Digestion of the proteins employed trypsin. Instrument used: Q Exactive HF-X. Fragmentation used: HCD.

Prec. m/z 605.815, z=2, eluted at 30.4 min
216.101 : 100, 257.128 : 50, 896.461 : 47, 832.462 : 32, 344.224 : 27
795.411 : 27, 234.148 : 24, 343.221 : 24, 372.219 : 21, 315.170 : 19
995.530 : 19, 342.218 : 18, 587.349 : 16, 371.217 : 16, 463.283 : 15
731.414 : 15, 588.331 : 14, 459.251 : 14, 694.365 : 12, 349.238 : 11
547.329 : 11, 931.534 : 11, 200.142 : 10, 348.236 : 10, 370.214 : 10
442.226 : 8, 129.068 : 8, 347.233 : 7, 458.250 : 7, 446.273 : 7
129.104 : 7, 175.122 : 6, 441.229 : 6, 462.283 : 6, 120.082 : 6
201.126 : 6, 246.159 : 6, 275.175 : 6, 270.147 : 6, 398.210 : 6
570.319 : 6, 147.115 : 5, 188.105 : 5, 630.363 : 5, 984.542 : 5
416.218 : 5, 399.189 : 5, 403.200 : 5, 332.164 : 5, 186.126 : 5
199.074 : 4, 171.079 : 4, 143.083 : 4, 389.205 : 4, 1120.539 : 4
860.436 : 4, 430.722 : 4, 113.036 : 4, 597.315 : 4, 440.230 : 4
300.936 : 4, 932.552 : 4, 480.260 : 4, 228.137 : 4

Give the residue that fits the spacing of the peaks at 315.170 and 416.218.
Gap of 101.048 observed, consistent with residue mass 101.048 for threonine (T).

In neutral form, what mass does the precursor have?
(m/z − 1.00728) × 2 = 1209.615 Da.

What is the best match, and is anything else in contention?
TNVTTM[+15.9949]TSIAR (0.99)

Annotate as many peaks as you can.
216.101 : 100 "b2", 257.128 : 50 "unknown", 896.461 : 47 "y8", 832.462 : 32 "y8-CH4SO", 344.224 : 27 "unknown"
795.411 : 27 "y7", 234.148 : 24 "unknown", 343.221 : 24 "unknown", 372.219 : 21 "unknown", 315.170 : 19 "b3"
995.530 : 19 "y9", 342.218 : 18 "y3-NH3", 587.349 : 16 "unknown", 371.217 : 16 "unknown", 463.283 : 15 "unknown"
731.414 : 15 "y7-CH4SO", 588.331 : 14 "unknown", 459.251 : 14 "unknown", 694.365 : 12 "y6", 349.238 : 11 "unknown"
547.329 : 11 "y5", 931.534 : 11 "y9-CH4SO", 200.142 : 10 "unknown", 348.236 : 10 "unknown", 370.214 : 10 "unknown"
442.226 : 8 "unknown", 129.068 : 8 "unknown", 347.233 : 7 "unknown", 458.250 : 7 "unknown", 446.273 : 7 "y4"
129.104 : 7 "unknown", 175.122 : 6 "y1", 441.229 : 6 "unknown", 462.283 : 6 "unknown", 120.082 : 6 "unknown"
201.126 : 6 "unknown", 246.159 : 6 "y2", 275.175 : 6 "unknown", 270.147 : 6 "unknown", 398.210 : 6 "y7++"
570.319 : 6 "unknown", 147.115 : 5 "unknown", 188.105 : 5 "a2", 630.363 : 5 "y6-CH4SO", 984.542 : 5 "unknown"
416.218 : 5 "b4", 399.189 : 5 "b4-NH3", 403.200 : 5 "unknown", 332.164 : 5 "unknown", 186.126 : 5 "unknown"
199.074 : 4 "b2-NH3", 171.079 : 4 "unknown", 143.083 : 4 "unknown", 389.205 : 4 "y7-H2O++", 1120.539 : 4 "unknown"
860.436 : 4 "unknown", 430.722 : 4 "unknown", 113.036 : 4 "unknown", 597.315 : 4 "unknown", 440.230 : 4 "unknown"
300.936 : 4 "unknown", 932.552 : 4 "unknown", 480.260 : 4 "unknown", 228.137 : 4 "unknown"

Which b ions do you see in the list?
b2, b3 and b4.

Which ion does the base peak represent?
Assignment for m/z 216.101: b2, i.e. the first 2 residues (TN), charge 1+.